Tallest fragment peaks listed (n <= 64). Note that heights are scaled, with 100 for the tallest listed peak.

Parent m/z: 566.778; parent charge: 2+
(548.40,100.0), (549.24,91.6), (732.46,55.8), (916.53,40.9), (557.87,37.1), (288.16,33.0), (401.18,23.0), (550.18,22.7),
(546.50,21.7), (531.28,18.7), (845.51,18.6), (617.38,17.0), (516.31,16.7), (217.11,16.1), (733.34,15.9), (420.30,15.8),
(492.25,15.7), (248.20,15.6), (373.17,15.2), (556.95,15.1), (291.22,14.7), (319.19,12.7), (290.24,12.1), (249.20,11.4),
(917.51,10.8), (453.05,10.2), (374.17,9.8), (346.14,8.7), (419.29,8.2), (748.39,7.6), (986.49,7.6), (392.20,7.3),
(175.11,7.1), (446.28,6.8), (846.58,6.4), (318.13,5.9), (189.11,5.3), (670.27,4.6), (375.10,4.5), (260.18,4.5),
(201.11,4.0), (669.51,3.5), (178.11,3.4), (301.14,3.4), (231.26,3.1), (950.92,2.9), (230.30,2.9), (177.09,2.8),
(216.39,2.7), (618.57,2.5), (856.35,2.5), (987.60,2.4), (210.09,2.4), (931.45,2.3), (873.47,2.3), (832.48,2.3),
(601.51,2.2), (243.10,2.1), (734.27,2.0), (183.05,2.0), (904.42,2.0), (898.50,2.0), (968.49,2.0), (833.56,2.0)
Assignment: SEAIDGNGEIK
Reliability: 99%
Modifications: none
Molecular formula: C46H77N13O20
Monoisotopic mass: 1131.5408 Da
Intensity explained: 41%
Bond coverage: 7 of 10
Source protein: Transcription regulatory protein SNF2 (SNF2, P22082)
Position in protein: 1395-1405
Observed mass: 1131.541 Da
Residues whose order the peaks leave open: S1-E2, G6-N7, G8-E9
Matched peaks: 189.11 (a2), 217.11 (b2), 288.16 (b3), 373.17 (a4), 401.18 (b4), 446.28 (y4), 516.31 (b5), 557.87 (precursor-H2O^2), 617.38 (y6), 618.57 (y6 M+1), 670.27 (b7-NH3), 732.46 (y7), 733.34 (y7 M+1), 845.51 (y8), 846.58 (y8 M+1), 856.35 (b9-NH3), 873.47 (b9), 898.50 (y9-H2O), 916.53 (y9), 917.51 (y9 M+1), 968.49 (b10-H2O), 986.49 (b10), 987.60 (b10 M+1)

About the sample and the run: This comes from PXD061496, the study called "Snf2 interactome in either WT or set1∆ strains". Organism: Saccharomyces cerevisiae. Conditions of this sample: material: Snf2-GFP affinity purification; extract: GFP nanobody pull-down, in-gel trypsin digest. The digest was prepared with trypsin. Instrument used: Orbitrap Fusion. Fragment tolerance: 0.5 m/z.